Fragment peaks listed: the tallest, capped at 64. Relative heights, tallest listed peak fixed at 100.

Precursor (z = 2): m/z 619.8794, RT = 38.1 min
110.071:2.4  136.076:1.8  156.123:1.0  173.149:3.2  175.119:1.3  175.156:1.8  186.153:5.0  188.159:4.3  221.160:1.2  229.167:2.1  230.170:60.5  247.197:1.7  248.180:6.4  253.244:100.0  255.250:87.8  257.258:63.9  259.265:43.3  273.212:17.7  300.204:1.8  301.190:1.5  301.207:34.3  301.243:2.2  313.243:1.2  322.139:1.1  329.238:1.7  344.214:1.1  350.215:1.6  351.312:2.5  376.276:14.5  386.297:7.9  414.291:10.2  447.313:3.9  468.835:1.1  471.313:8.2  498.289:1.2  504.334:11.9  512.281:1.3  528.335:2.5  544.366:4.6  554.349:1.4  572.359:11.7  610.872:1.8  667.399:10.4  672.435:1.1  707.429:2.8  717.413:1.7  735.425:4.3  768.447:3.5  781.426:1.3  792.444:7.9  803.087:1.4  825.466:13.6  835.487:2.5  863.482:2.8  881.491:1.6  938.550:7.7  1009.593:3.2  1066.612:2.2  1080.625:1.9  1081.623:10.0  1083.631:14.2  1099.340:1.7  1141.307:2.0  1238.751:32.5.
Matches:
1. [TMT6plex]-AIGTYGAK[TMT6plex] - very strong
Molecular formula: C51[13C]8H97N11[15N]2O15
Monoisotopic mass: 1237.7436 Da
Bond coverage: 7 of 7
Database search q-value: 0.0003
Taxon: Pisum sativum
Precursor neutral mass: 1237.744 Da
Residues whose order the peaks leave open: none
Matched peaks: 136.076: imm(Y), 230.170: intact tag, 273.212: a1, 301.207: b1, 322.139: int(GTY), 376.276: y1, 386.297: a2, 414.291: b2, 447.313: y2, 471.313: b3, 504.334: y3, 544.366: a4, 554.349: b4-H2O, 572.359: b4, 610.872: precursor-H2O^2, 667.399: y4, 707.429: a5, 717.413: b5-H2O, 735.425: b5, 768.447: y5, 792.444: b6, 825.466: y6, 835.487: a7, 863.482: b7, 938.550: y7, 1238.751: precursor

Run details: Source organism: Lathyrus oleraceus subsp. oleraceus. Conditions of this sample: material: seed protein isolate. Protease for the digest: trypsin. The mass spectrometer used for acquisition was Q Exactive.